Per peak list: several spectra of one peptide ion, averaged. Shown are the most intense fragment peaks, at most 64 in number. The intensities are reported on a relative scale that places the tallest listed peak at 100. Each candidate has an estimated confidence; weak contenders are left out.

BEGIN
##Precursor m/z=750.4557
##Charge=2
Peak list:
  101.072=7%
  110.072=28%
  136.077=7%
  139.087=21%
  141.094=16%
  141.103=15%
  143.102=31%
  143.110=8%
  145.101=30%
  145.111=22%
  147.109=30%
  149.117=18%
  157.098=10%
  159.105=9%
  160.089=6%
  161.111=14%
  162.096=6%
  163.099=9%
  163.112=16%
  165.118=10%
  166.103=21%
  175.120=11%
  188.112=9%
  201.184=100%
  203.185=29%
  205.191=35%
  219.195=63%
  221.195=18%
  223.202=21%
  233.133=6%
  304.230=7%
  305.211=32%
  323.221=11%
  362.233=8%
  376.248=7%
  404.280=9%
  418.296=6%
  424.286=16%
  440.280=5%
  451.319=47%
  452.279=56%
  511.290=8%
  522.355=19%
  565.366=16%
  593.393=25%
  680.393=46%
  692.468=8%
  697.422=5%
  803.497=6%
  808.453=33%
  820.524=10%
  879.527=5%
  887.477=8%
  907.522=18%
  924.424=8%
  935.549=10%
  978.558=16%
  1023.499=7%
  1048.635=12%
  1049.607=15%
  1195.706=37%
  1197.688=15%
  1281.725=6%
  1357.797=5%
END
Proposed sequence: [iTRAQ8plex]-FLDQVAAK[iTRAQ8plex]
ID confidence: 99%
Mods: an iTRAQ 8-plex tag on the N-terminus and an iTRAQ 8-plex tag on K8
Chemical formula: C55[13C]14H114N16[15N]2O18
Calculated monoisotopic mass: 1498.8969 Da
Bonds covered: 7 of 7
Taxon: Escherichia coli
Labelled peaks: {"451.32": "y1", "522.36": "y2", "593.39": "y3", "692.47": "y4", "820.52": "y5", "935.55": "y6", "1048.64": "y7", "452.28": "b1", "565.37": "b2", "680.39": "b3", "808.45": "b4", "907.52": "b5", "978.56": "b6", "803.50": "y5-NH3", "424.29": "a1", "879.53": "a5", "101.07": "imm Q", "305.21": "whole tag"}

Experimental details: The sample comes from Escherichia coli. Frag. method: HCD.